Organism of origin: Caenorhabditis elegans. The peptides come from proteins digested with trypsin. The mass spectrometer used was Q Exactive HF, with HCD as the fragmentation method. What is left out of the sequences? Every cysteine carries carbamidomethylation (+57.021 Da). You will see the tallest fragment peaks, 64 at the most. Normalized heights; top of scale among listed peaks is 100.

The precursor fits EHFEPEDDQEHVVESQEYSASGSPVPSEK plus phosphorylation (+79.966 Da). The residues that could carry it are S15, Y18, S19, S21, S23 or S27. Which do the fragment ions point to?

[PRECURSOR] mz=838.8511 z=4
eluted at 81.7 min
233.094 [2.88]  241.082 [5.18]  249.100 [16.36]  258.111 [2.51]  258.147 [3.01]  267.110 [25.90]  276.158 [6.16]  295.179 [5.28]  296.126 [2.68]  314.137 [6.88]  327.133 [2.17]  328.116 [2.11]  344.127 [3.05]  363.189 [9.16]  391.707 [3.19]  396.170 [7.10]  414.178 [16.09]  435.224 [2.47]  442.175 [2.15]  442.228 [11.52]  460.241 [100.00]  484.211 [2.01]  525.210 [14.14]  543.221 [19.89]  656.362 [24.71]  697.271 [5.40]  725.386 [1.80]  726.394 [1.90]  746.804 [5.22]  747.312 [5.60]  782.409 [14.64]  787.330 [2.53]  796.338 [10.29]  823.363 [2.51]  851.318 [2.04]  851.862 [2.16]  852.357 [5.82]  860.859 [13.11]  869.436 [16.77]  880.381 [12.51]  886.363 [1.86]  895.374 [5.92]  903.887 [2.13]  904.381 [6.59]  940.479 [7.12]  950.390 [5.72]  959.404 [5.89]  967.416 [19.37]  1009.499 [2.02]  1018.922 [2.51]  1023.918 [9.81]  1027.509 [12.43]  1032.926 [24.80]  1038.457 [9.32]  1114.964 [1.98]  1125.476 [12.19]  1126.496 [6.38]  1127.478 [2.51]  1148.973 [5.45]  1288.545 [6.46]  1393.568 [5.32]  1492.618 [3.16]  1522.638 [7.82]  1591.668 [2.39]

What is seen for y7 at 823.363 and y8 at 880.381 fits S23 and does not fit S21. Modification at S23 explains y8 at 880.381, y9 at 967.416 and y10 at 1038.457; modification at S19 does not. S23 accounts for y4 at 460.241 and y6 at 656.362, which S27 cannot do. The modification lies on S23, hence EHFEPEDDQEHVVESQEYSASGS[+79.9663]PVPSEK.

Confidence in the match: near certain
Peaks accounted for: [(276.16, "y2"), (363.19, "y3"), (460.24, "y4"), (656.36, "y6"), (823.36, "y7"), (880.38, "y8"), (967.42, "y9"), (484.21, "y9++"), (1038.46, "y10"), (1125.48, "y11"), (1288.55, "y12"), (267.11, "b2"), (414.18, "b3"), (543.22, "b4"), (697.27, "b11++"), (746.80, "b12++"), (1591.67, "b13"), (796.34, "b13++"), (860.86, "b14++"), (904.38, "b15++"), (1032.93, "b17++"), (258.15, "y2-H2O"), (442.23, "y4-H2O"), (725.39, "y7-H3PO4"), (782.41, "y8-H3PO4"), (391.71, "y8-H3PO4++"), (869.44, "y9-H3PO4"), (950.39, "y9-NH3"), (435.22, "y9-H3PO4++"), (940.48, "y10-H3PO4"), (1027.51, "y11-H3PO4"), (249.10, "b2-H2O"), (396.17, "b3-H2O"), (525.21, "b4-H2O"), (787.33, "b13-H2O++"), (851.86, "b14-H2O++"), (895.37, "b15-H2O++"), (959.40, "b16-H2O++"), (1023.92, "b17-H2O++"), (1148.97, "b19-H2O++"), (258.11, "QE internal"), (296.13, "PSE-H2O internal"), (314.14, "PSE internal"), (747.31, "b12++ iso1")]